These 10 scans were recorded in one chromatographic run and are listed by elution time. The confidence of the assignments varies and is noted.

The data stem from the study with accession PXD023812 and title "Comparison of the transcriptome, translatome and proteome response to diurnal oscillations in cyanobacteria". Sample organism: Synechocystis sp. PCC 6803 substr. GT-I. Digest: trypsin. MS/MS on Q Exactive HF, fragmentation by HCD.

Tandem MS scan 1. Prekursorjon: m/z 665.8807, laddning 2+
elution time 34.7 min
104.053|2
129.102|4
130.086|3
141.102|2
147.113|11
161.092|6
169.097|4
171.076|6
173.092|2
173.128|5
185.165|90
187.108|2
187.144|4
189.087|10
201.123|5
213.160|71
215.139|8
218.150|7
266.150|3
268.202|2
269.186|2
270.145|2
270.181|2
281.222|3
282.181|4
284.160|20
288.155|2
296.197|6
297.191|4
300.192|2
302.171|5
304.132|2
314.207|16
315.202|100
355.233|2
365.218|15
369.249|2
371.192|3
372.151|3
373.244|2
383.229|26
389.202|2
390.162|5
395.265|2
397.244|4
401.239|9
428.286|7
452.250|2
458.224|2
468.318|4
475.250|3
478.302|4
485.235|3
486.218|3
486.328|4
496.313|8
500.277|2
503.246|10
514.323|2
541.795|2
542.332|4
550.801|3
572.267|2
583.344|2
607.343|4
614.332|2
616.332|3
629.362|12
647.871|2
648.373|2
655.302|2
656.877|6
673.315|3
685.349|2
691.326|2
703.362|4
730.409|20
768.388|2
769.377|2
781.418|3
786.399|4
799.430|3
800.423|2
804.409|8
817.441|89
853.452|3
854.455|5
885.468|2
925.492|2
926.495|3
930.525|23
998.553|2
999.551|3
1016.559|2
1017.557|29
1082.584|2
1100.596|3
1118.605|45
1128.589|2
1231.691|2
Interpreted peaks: [(147.113, "y_1 +K"), (218.150, "y_2 +A"), (315.202, "y_3 +P"), (428.286, "y_4 +I"), (542.332, "y_5 +N"), (629.362, "y_6 +S"), (730.409, "y_7 +T"), (817.441, "y_8 +S"), (930.525, "y_9 +I"), (1017.557, "y_10 +S"), (1118.605, "y_11 +T"), (1231.691, "y_12 +L"), (213.160, "b_2 +VL"), (314.207, "b_3 +T"), (401.239, "b_4 +S"), (514.323, "b_5 +I"), (1016.559, "b_10"), (129.102, "y_1-H2O"), (130.086, "y_1-NH3"), (201.123, "y_2-NH3"), (297.191, "y_3-H2O"), (799.430, "y_8-H2O"), (500.277, "y_10-H2O²⁺"), (1100.596, "y_11-H2O"), (550.801, "y_11-H2O²⁺"), (607.343, "y_12-H2O²⁺"), (296.197, "b_3-H2O"), (383.229, "b_4-H2O"), (496.313, "b_5-H2O"), (583.344, "b_6-H2O"), (885.468, "b_9-H2O"), (998.553, "b_10-H2O"), (185.165, "a_2"), (373.244, "a_4"), (486.328, "a_5"), (656.877, "prec-H2O²⁺"), (141.102, "internal-PA-CO"), (161.092, "internal-TS-CO"), (169.097, "internal-PA"), (171.076, "internal-TS-H2O"), (187.144, "internal-LT-CO"), (189.087, "internal-TS"), (215.139, "internal-LT"), (270.145, "internal-SIS-H2O"), (282.181, "internal-IPA"), (284.160, "internal-LTS-H2O"), (288.155, "internal-SIS"), (302.171, "internal-LTS"), (389.202, "internal-TSIS"), (390.162, "internal-STSN")]
First choice: VLTSISTSNIPAK [very high]
Monoisotopic mass: 1329.7504 Da
Error: -2.7 ppm
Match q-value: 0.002
From protein: Slr0144 protein (slr0144, P74443)
Specificity: one end was not made by the enzyme

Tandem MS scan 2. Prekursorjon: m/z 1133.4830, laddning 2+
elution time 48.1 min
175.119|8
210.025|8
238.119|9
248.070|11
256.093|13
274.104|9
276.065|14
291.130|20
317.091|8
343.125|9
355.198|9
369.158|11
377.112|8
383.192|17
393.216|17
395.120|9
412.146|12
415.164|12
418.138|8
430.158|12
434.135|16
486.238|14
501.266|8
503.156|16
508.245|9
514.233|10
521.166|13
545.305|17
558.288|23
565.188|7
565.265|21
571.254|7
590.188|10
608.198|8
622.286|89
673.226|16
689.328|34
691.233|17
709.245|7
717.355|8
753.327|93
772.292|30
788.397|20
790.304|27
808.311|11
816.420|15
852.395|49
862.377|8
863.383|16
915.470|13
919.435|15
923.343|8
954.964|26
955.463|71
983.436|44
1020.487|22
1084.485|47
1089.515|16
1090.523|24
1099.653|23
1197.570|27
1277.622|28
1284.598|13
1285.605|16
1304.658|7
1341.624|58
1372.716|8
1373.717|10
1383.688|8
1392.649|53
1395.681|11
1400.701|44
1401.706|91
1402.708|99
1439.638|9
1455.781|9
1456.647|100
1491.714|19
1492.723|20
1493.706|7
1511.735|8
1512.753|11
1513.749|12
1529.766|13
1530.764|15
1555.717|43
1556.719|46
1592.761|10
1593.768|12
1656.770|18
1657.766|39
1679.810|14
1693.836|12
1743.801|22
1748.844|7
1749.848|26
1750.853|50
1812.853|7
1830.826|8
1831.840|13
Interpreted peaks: [(393.216, "y_3 +M[Oxidation]VK"), (508.245, "y_4 +D"), (565.265, "y_5 +G"), (622.286, "y_6 +G"), (753.327, "y_7 +M"), (852.395, "y_8 +V"), (983.436, "y_9 +M"), (1084.485, "y_10 +T"), (1197.570, "y_11 +L"), (1284.598, "y_12 +S"), (1341.624, "y_13 +G"), (1456.647, "y_14 +D"), (1555.717, "y_15 +V"), (1656.770, "y_16 +T"), (1743.801, "y_17 +S"), (1830.826, "y_18 +S"), (274.104, "b_3 +GTD"), (434.135, "b_4 +C[Carbamidomethyl]"), (521.166, "b_5 +S"), (608.198, "b_6 +S"), (709.245, "b_7 +T"), (808.311, "b_8 +V"), (923.343, "b_9 +D"), (501.266, "y_5-CH4SO"), (558.288, "y_6-CH4SO"), (689.328, "y_7-CH4SO"), (788.397, "y_8-CH4SO"), (919.435, "y_9-CH4SO"), (1020.487, "y_10-CH4SO"), (1277.622, "y_13-CH4SO"), (1392.649, "y_14-CH4SO"), (1491.714, "y_15-CH4SO"), (1592.761, "y_16-CH4SO"), (256.093, "b_3-H2O"), (503.156, "b_5-H2O"), (590.188, "b_6-H2O"), (691.233, "b_7-H2O"), (790.304, "b_8-H2O"), (377.112, "internal-TDC[Carbamidomethyl]"), (1285.605, "y_12+i"), (1492.723, "y_15-CH4SO+i"), (1556.719, "y_15+i"), (1593.768, "y_16-CH4SO+i"), (1657.766, "y_16+i"), (1831.840, "y_18+i")]
First choice: GTDC[Carbamidomethyl]SSTVDGSLTMVMGGDM[Oxidation]VK as its M+2 isotope [very high]
Monoisotopic mass: 2262.9477 Da
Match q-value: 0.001
From protein: Glyceraldehyde-3-phosphate dehydrogenase 2 (gap2, P80505)

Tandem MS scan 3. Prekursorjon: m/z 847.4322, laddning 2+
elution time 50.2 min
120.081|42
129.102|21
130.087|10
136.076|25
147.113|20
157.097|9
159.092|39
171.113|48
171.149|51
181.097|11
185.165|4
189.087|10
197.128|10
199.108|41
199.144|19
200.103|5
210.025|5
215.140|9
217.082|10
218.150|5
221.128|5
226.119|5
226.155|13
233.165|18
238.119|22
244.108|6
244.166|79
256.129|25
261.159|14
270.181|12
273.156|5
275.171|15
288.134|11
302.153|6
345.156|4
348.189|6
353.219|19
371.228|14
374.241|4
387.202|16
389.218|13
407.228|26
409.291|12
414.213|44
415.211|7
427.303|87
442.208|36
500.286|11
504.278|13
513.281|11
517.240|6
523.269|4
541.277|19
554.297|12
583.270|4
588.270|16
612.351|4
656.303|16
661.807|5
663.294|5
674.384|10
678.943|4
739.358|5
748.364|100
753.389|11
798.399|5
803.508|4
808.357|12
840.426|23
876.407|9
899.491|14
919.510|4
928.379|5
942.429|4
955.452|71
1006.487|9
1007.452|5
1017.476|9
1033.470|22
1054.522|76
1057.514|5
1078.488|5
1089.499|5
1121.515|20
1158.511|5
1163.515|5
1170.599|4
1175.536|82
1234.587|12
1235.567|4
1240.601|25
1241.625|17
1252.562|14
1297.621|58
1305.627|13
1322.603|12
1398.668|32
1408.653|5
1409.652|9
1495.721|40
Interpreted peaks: [(147.113, "y_1 +K"), (244.166, "y_2 +P"), (407.228, "y_3 +Y"), (554.297, "y_4 +F"), (753.389, "y_6 +AQ"), (840.426, "y_7 +S"), (955.452, "y_8 +N[Deamidated]"), (1054.522, "y_9 +V"), (1240.601, "y_10 +W"), (1297.621, "y_11 +G"), (1398.668, "y_12 +T"), (1495.721, "y_13 +P"), (748.364, "y_13²⁺"), (199.144, "b_2 +VV"), (129.102, "y_1-H2O"), (130.087, "y_1-NH3"), (226.155, "y_2-H2O"), (389.218, "y_3-H2O"), (739.358, "y_13-H2O²⁺"), (171.149, "a_2"), (171.113, "internal-PT-CO"), (181.097, "internal-PT-H2O"), (197.128, "internal-VP"), (199.108, "internal-PT"), (200.103, "internal-AQ"), (238.119, "internal-PTG-H2O"), (244.108, "internal-GW"), (256.129, "internal-PTG"), (345.156, "internal-TGW"), (442.208, "internal-PTGW"), (541.277, "internal-PTGWV"), (656.303, "internal-PTGWVN[Deamidated]"), (120.081, "immonium F"), (136.076, "immonium Y"), (159.092, "immonium W")]
First choice: VVPTGWVN[Deamidated]SAQFYPK [very high]
Monoisotopic mass: 1692.8512 Da
Error: -0.8 ppm
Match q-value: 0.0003
From protein: WD repeat-containing protein slr1409 (slr1409, P73594)

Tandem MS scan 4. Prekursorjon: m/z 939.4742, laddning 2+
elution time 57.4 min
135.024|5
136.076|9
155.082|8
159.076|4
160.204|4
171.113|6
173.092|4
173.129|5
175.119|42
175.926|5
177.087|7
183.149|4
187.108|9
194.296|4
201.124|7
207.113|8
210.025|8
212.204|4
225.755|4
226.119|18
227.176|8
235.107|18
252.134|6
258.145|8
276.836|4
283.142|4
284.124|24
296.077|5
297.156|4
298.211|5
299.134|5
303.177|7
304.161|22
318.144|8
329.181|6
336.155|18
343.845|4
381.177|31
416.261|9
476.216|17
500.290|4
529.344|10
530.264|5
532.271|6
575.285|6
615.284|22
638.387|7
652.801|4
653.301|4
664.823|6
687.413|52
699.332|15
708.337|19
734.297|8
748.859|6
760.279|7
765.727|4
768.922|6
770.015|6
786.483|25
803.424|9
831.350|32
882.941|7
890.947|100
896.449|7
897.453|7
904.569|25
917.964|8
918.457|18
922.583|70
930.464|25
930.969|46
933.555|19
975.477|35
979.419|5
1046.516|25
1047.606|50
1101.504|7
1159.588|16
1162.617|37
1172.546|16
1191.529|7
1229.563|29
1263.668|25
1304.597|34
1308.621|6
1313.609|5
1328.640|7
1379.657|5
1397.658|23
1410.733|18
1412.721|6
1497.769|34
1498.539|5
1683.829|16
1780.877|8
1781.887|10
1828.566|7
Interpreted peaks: [(175.119, "y_1 +R"), (303.177, "y_2 +Q"), (416.261, "y_3 +I"), (529.344, "y_4 +L"), (687.413, "y_6 +GT"), (786.483, "y_7 +V"), (933.555, "y_8 +F"), (1162.617, "y_10 +DN"), (1263.668, "y_11 +T"), (1410.733, "y_12 +F"), (1497.769, "y_13 +S"), (1683.829, "y_15 +GE"), (1780.877, "y_16 +P"), (890.947, "y_16²⁺"), (252.134, "b_3 +PPG"), (381.177, "b_4 +E"), (831.350, "b_8"), (1191.529, "b_11 +NFV"), (930.464, "prec-H2O²⁺"), (155.082, "internal-PG"), (159.076, "internal-GT"), (207.113, "internal-SF-CO"), (227.176, "internal-LI"), (235.107, "internal-SF"), (258.145, "internal-VGT"), (284.124, "internal-PGE"), (318.144, "internal-SFT-H2O"), (336.155, "internal-SFT"), (476.216, "internal-DNFV"), (930.969, "prec-H2O²⁺+i"), (1781.887, "y_16+i")]
First choice: PPGESFTDNFVGTLIQR [very high]
Monoisotopic mass: 1876.9319 Da
Error: +1.0 ppm
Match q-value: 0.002
From protein: Putative diflavin flavoprotein A 3 (dfa3, P74373)
Specificity: one end was not made by the enzyme

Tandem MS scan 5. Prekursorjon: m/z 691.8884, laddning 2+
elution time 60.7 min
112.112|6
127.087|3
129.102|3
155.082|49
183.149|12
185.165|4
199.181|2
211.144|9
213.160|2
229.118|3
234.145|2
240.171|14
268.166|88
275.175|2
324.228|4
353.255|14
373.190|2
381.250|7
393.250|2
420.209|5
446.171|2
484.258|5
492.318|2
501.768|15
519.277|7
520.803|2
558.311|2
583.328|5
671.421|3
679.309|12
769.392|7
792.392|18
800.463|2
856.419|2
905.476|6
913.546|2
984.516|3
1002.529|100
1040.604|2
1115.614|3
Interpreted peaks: [(234.145, "y_2 +SK"), (420.209, "y_4 +GE"), (519.277, "y_5 +V"), (679.309, "y_6 +C[Carbamidomethyl]"), (792.392, "y_7 +L"), (905.476, "y_8 +I"), (1002.529, "y_9 +P"), (501.768, "y_9²⁺"), (1115.614, "y_10 +I"), (558.311, "y_10²⁺"), (155.082, "b_2 +[Delta:H(2)C(2)]-AG"), (268.166, "b_3 +L"), (381.250, "b_4 +I"), (129.102, "y_1-H2O"), (984.516, "y_9-H2O"), (127.087, "a_2"), (240.171, "a_3"), (353.255, "a_4"), (183.149, "internal-IP-CO"), (211.144, "internal-IP"), (324.228, "internal-LIP"), (373.190, "internal-LC[Carbamidomethyl]V"), (446.171, "internal-C[Carbamidomethyl]VGE"), (484.258, "internal-PILC[Carbamidomethyl]"), (583.328, "internal-PILC[Carbamidomethyl]V")]
First choice: [Delta:H(2)C(2)]-AGLIPILC[Carbamidomethyl]VGESK [high]
Monoisotopic mass: 1381.7639 Da
Error: -1.2 ppm
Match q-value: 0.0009
From protein: Triosephosphate isomerase (tpiA, Q59994)

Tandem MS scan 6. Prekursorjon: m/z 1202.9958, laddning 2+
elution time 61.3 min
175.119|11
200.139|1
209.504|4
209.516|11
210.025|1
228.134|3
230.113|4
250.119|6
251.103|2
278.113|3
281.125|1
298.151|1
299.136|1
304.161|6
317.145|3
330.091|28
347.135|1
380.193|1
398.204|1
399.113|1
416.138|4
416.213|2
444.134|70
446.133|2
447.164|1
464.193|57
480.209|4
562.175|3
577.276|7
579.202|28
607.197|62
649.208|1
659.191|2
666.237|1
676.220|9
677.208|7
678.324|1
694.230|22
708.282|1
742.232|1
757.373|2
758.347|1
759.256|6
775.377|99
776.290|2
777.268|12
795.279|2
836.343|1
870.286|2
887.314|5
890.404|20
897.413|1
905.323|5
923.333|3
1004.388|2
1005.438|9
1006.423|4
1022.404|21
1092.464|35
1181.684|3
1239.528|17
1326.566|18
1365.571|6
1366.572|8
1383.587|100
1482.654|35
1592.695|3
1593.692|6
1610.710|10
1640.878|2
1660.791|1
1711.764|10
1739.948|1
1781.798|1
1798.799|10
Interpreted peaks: [(175.119, "y_1 +R"), (304.161, "y_2 +E"), (464.193, "y_3 +C[Carbamidomethyl]"), (577.276, "y_4 +I"), (678.324, "y_5 +T"), (775.377, "y_6 +P"), (890.404, "y_7 +D"), (1005.438, "y_8 +D"), (1092.464, "y_9 +S"), (1239.528, "y_10 +F"), (1326.566, "y_11 +S"), (1383.587, "y_12 +G"), (1482.654, "y_13 +V"), (1610.710, "y_14 +Q"), (1711.764, "y_15 +T"), (1798.799, "y_16 +S"), (330.091, "b_2 +C[Pyro-carbamidomethyl]W"), (444.134, "b_3 +N"), (607.197, "b_4 +Y"), (694.230, "b_5 +S"), (795.279, "b_6 +T"), (923.333, "b_7 +Q"), (1022.404, "b_8 +V"), (447.164, "y_3-NH3"), (757.373, "y_6-H2O"), (758.347, "y_6-NH3"), (1365.571, "y_12-H2O"), (1592.695, "y_14-H2O"), (1593.692, "y_14-NH3"), (676.220, "b_5-H2O"), (677.208, "b_5-NH3"), (777.268, "b_6-H2O"), (905.323, "b_7-H2O"), (1004.388, "b_8-H2O"), (416.138, "a_3"), (579.202, "a_4"), (666.237, "a_5"), (200.139, "internal-QV-CO"), (228.134, "internal-QV"), (230.113, "internal-TQ"), (250.119, "internal-NY-CO"), (251.103, "internal-YS"), (278.113, "internal-NY"), (299.136, "internal-STQ-H2O"), (317.145, "internal-STQ"), (416.213, "internal-STQV"), (480.209, "internal-YSTQ"), (1366.572, "y_12-H2O+i")]
First choice: C[Pyro-carbamidomethyl]WNYSTQVGSFSDDPTIC[Carbamidomethyl]ER [moderate]

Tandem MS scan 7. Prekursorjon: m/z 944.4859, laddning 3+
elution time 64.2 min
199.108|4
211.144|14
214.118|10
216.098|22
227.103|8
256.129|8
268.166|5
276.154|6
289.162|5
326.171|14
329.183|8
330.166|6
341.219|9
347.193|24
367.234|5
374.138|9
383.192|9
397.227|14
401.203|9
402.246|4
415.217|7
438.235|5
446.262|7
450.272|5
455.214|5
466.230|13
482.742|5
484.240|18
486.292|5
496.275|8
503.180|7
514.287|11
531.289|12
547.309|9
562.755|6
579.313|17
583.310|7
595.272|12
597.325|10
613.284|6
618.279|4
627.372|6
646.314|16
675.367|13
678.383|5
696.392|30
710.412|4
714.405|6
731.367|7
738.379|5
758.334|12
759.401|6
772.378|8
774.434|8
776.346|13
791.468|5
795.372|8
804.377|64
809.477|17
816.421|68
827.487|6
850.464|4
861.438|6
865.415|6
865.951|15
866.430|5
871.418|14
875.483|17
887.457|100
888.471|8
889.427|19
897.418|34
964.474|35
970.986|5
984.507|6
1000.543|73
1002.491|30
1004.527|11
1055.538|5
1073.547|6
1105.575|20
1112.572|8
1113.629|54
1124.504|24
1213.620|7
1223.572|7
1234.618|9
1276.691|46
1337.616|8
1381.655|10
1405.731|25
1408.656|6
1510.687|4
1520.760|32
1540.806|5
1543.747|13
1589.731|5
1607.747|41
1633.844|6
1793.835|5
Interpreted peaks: [(276.154, "y_2 +EK"), (347.193, "y_3 +A"), (446.262, "y_4 +V"), (547.309, "y_5 +T"), (675.367, "y_6 +Q"), (774.434, "y_7 +V"), (875.483, "y_8 +T"), (1004.527, "y_9 +E"), (1105.575, "y_10 +T"), (1234.618, "y_11 +E"), (1381.655, "y_12 +M[Oxidation]"), (1510.687, "y_13 +E"), (1607.747, "y_14 +P"), (804.377, "y_14²⁺"), (1793.835, "y_15 +W"), (897.418, "y_15²⁺"), (1002.491, "y_17²⁺ +PI"), (415.217, "b_4"), (514.287, "b_5 +V"), (627.372, "b_6 +L"), (714.405, "b_7 +S"), (827.487, "b_8 +L"), (329.183, "y_3-H2O"), (330.166, "y_3-NH3"), (1543.747, "y_14-CH4SO"), (1589.731, "y_14-H2O"), (772.378, "y_14-CH4SO²⁺"), (795.372, "y_14-H2O²⁺"), (865.415, "y_15-CH4SO²⁺"), (268.166, "b_3-H2O"), (496.275, "b_5-H2O"), (696.392, "b_7-H2O"), (809.477, "b_8-H2O"), (486.292, "a_5"), (374.138, "internal-PEM[Oxidation]"), (397.227, "internal-PIW"), (401.203, "internal-ATEV"), (503.180, "internal-PEM[Oxidation]E")]
First choice: LATEVLSLPIWPEM[Oxidation]ETETVQTVAEK as its M+1 isotope [very high]
Monoisotopic mass: 2829.4358 Da
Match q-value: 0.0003
From protein: Pleiotropic regulatory protein (degT, P74668)

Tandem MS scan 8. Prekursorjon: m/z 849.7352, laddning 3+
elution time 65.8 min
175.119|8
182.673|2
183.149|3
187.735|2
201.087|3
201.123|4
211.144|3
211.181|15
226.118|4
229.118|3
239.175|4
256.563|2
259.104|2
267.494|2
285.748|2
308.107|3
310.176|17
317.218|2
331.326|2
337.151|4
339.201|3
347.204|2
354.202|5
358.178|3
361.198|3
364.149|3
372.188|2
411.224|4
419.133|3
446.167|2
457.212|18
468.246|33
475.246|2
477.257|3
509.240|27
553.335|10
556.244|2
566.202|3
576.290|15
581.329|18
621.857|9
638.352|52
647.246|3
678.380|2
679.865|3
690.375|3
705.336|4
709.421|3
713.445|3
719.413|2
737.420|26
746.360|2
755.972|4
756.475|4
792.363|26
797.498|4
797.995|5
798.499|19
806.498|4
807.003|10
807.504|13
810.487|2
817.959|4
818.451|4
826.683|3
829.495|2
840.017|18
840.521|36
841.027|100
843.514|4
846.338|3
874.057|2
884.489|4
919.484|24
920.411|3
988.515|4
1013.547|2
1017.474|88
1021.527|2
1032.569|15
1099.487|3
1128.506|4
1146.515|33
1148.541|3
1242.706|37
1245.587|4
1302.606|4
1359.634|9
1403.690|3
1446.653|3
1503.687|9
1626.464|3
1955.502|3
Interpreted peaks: [(175.119, "y_1 +R"), (361.198, "y_2 +W"), (475.246, "y_3 +N"), (576.290, "y_4 +T"), (705.336, "y_5 +E"), (792.363, "y_6 +S"), (920.411, "y_7 +Q"), (1017.474, "y_8 +P"), (509.240, "y_8²⁺"), (1146.515, "y_9 +E"), (1359.634, "y_12 +GGV"), (1446.653, "y_13 +S"), (1503.687, "y_14 +G"), (239.175, "b_2 +[Delta:H(2)C(2)]-VL"), (354.202, "b_3 +D"), (411.224, "b_4 +G"), (468.246, "b_5 +G"), (581.329, "b_6 +I"), (638.352, "b_7 +G"), (737.420, "b_8 +V"), (884.489, "b_9 +F"), (1245.587, "b_13"), (1302.606, "b_14 +G"), (1128.506, "y_9-H2O"), (719.413, "b_8-H2O"), (211.181, "a_2"), (553.335, "a_6"), (709.421, "a_8"), (201.123, "internal-LD-CO"), (226.118, "internal-PQ"), (229.118, "internal-LD"), (259.104, "internal-GSGG"), (308.107, "internal-FC[Carbamidomethyl]")]
First choice: [Delta:H(2)C(2)]-VLDGGIGVFC[Carbamidomethyl]GSGGVEPQSETNWR [high]
Monoisotopic mass: 2546.1860 Da
Error: -0.9 ppm
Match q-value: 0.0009
From protein: Elongation factor G 1 (fusA, P28371)

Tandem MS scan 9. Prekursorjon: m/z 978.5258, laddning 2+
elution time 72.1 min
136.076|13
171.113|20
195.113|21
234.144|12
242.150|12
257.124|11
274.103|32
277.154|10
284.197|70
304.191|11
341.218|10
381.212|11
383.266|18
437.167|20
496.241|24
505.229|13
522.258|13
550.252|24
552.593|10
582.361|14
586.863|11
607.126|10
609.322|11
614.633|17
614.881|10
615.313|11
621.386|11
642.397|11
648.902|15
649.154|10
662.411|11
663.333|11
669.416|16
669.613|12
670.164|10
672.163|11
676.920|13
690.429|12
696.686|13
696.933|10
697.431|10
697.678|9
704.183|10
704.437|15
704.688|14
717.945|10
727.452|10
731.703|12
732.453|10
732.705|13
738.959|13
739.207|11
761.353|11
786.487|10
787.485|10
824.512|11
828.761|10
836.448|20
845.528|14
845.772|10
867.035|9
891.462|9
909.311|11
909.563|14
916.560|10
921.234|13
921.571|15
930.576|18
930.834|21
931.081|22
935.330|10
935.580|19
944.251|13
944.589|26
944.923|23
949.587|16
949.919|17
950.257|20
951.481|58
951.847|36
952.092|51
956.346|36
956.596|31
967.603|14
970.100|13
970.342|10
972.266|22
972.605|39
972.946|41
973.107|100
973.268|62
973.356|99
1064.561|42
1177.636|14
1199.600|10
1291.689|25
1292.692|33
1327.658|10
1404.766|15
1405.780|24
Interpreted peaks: [(234.144, "y_2 +SK"), (381.212, "y_3 +F"), (496.241, "y_4 +D"), (609.322, "y_5 +L"), (836.448, "y_7 +NI"), (951.481, "y_8 +N[Deamidated]"), (1064.561, "y_9 +I"), (1177.636, "y_10 +L"), (1291.689, "y_11 +N"), (1404.766, "y_12 +L"), (274.103, "b_3 +SGE"), (437.167, "b_4 +Y"), (550.252, "b_5 +L"), (663.333, "b_6 +L"), (522.258, "a_5"), (136.076, "immonium Y"), (1292.692, "y_11+i"), (1405.780, "y_12+i")]
First choice: SGEYLLNLIN[Deamidated]NILDFSK as its M+2 isotope [moderate]

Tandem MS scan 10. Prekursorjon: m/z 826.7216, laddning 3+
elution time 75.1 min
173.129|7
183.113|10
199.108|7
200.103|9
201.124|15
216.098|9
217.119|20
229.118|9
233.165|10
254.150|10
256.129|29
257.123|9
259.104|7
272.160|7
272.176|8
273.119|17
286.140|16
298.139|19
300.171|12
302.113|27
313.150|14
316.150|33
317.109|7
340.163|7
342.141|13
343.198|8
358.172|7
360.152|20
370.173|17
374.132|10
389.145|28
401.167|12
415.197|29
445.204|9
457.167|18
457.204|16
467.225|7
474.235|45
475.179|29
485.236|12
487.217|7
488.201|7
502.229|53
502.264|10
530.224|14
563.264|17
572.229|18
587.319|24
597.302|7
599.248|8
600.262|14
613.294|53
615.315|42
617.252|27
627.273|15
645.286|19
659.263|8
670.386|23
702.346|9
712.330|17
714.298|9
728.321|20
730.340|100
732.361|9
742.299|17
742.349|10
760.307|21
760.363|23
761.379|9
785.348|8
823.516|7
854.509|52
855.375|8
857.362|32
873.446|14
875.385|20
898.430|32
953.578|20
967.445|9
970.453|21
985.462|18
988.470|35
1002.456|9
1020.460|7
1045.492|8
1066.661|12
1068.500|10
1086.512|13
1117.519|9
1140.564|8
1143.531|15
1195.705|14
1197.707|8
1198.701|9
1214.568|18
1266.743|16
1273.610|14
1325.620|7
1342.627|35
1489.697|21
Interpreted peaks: no assignments
First choice: no reliable match